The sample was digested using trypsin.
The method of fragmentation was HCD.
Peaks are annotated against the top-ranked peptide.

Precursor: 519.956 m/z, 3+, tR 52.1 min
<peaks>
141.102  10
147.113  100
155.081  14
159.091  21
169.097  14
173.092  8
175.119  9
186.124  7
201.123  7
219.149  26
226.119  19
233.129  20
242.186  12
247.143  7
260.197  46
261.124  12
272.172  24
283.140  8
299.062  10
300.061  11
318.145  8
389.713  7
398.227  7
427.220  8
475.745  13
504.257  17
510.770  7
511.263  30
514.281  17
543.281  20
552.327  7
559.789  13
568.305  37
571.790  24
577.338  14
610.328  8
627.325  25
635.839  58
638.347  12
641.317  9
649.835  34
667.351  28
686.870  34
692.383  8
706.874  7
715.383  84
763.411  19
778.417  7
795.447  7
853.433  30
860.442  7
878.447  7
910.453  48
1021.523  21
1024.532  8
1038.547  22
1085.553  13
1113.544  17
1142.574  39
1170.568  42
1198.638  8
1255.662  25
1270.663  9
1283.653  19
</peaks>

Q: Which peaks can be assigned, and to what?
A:
147.113 → y1
260.197 → y2
577.338 → y5
763.411 → y6
878.447 → y7
638.347 → y10^2
686.870 → y11^2
715.383 → y12^2
186.124 → b2
795.447 → b7
398.227 → b7^2
1038.547 → b9
568.305 → b10^2
649.835 → b11^2
242.186 → y2-H2O
706.874 → y12-NH3^2
169.097 → b2-NH3
778.417 → b7-NH3
389.713 → b7-NH3^2
1021.523 → b9-NH3
510.770 → b9-H2O^2
511.263 → b9-NH3^2
559.789 → b10-NH3^2
641.317 → b11-NH3^2
514.281 → prec-NH3^3
155.081 → int(GP)
226.119 → int(PQ)
233.129 → int(PY-CO)
261.124 → int(PY)
283.140 → int(GPQ)
318.145 → int(GPY)
610.328 → int(PQIRD)
159.091 → imm. W

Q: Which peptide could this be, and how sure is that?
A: KGPQIRDWGPYLK - firm

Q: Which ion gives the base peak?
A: The peak at m/z 147.113 belongs to y1, i.e. the last residue (K), charge 1+.

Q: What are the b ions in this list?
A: b2, b7, b9, b10 and b11.